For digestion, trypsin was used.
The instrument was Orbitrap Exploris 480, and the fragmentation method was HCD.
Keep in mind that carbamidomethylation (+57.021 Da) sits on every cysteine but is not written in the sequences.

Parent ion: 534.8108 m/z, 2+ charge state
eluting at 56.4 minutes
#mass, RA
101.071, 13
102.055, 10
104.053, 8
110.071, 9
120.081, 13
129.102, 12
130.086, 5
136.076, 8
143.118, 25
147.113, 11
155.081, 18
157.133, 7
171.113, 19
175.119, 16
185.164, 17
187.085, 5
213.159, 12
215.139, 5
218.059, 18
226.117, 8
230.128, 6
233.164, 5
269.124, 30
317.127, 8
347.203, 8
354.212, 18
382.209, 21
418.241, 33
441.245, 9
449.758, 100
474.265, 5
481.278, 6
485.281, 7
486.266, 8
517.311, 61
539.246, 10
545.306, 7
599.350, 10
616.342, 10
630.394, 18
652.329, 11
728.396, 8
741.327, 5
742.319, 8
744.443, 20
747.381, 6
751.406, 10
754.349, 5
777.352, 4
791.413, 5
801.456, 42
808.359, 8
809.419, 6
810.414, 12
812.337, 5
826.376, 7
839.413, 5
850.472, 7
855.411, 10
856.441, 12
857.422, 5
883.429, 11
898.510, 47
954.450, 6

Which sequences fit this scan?
1) VAPGNIVAATR - 0.99

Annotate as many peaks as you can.
mz,ion
175.119,y1
347.203,y3
418.241,y4
517.311,y5
630.394,y6
744.443,y7
801.456,y8
898.510,y9
449.758,y9^2
485.281,y10^2
171.113,b2
441.245,y9-NH3^2
143.118,a2
155.081,int. PG
185.164,int. IV-CO
213.159,int. IV
226.117,int. APG
269.124,int. PGN
382.209,int. PGNI
481.278,int. PGNIV
Another precursor seems to contribute: RSEIIEQMAAAQQK [z=3] - y1 147.113, y4 474.265, b4 486.266, y5 545.306, b5 599.350, y6 616.342, b6 728.396, y7 747.381